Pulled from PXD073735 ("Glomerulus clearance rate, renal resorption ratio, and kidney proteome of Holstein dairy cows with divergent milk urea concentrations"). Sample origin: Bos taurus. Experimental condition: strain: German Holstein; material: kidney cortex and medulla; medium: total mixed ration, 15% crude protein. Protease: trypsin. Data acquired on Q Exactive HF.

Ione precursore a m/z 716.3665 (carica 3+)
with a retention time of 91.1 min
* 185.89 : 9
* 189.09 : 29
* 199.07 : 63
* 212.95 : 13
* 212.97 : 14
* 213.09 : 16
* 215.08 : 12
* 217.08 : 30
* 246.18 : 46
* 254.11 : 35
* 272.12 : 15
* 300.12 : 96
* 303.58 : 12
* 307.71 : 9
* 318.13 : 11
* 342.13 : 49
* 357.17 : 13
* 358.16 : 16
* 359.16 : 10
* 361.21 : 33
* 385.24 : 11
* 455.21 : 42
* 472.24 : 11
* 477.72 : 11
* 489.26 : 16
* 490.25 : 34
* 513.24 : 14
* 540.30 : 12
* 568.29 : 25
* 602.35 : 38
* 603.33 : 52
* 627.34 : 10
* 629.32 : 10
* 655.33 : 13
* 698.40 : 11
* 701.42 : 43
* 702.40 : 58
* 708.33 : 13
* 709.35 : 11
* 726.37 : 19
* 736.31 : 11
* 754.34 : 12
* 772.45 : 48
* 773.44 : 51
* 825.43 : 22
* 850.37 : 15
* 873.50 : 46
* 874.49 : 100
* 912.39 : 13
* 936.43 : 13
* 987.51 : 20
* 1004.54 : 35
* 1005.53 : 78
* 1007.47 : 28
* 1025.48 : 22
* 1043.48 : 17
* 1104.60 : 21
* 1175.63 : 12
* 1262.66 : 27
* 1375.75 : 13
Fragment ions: 189.09 is a2, 199.07 is b2-H2O, 213.09 is int PD, 217.08 is b2, 246.18 is y2, 300.12 is b3-H2O, 318.13 is b3, 342.13 is int PDE, 358.16 is int DEL, 361.21 is y3, 385.24 is int LLSA, 455.21 is int PDEL, 472.24 is y4-H2O, 490.25 is y4, 568.29 is int PDELL, 603.33 is y5, 655.33 is int PDELLS, 702.40 is y6, 754.34 is b7-H2O, 773.44 is y7, 874.49 is y8, 987.51 is y9-H2O, 1005.53 is y9, 1025.48 is b10-H2O, 1043.48 is b10, 1104.60 is y10, 1175.63 is y11, 1262.66 is y12, 1375.75 is y13
Candidates:
- DTTPDELLSAVMTAVLQ[Deamidated]DVK	very likely
Molecular formula: C92H155N21O35S; Precursor error: +2.9 ppm; Matched intensity: 64%; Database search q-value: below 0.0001; Residues the ladder does not order: D1-T2, P4-L7, V19-K20